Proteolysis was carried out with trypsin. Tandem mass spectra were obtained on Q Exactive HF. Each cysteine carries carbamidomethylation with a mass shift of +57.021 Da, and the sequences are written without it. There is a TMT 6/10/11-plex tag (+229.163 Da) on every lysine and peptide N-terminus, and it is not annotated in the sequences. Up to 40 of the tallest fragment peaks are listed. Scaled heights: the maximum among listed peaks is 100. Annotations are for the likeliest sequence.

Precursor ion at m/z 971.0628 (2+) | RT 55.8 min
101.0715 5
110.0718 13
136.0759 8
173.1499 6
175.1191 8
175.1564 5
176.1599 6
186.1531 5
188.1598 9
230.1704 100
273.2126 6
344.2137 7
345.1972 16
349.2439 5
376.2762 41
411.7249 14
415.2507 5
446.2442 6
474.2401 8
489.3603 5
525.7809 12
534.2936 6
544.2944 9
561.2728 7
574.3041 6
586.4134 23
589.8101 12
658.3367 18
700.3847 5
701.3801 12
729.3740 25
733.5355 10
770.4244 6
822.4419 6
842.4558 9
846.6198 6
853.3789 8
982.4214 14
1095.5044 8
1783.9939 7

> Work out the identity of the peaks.
m/z 136.0759: imm(Y)
m/z 230.1704: intact tag
m/z 345.1972: b1
m/z 376.2762: y1
m/z 446.2442: a2
m/z 474.2401: b2
m/z 561.2728: b3
m/z 733.5355: y2
m/z 846.6198: y3
m/z 853.3789: b5
m/z 982.4214: b6
m/z 1095.5044: b7

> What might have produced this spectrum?
DESYEELLKK, 99%